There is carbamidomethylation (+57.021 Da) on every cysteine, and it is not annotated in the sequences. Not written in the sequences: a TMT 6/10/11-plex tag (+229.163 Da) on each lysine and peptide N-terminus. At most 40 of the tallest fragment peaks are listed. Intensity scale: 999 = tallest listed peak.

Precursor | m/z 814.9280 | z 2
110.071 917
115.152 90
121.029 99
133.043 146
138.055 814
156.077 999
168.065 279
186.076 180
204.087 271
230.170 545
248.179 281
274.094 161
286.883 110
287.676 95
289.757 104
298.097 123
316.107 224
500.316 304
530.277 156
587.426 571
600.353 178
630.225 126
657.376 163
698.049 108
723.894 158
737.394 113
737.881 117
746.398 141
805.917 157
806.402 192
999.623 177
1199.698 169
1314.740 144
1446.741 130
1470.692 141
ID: KPVTDAENCH
Certainty: 0.99
PTMs: only the fixed ones | Molecular formula: C63[13C]8H115N17[15N]2O22S | Calculated mass: 1627.8394 Da | Intensity explained: 59% | Bonds covered: 5 of 9 | Measured neutral mass: 1627.841 Da | Specificity: one end was not made by the enzyme | Order taken from the database: P2-D5, A6-E7
Fragment ions:
156.077 y1
316.107 y2
630.225 y5
587.426 b1
999.623 b5
500.316 b5++
1199.698 b7
600.353 b7++
657.376 b8++
737.394 b9++
298.097 y2-H2O
805.917 parent-H2O++
806.402 parent-NH3++
110.071 imm H
133.043 imm C(cam)
230.170 tag ion

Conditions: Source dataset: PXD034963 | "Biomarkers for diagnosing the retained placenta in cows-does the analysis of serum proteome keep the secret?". Source organism: Bos taurus. Recorded for this sample: material: serum; time: 12-24 h after calving; mixed groups: retained placenta and physiologic puerperium samples plus pooled internal standard. Digested with trypsin. Acquisition was done on Q Exactive.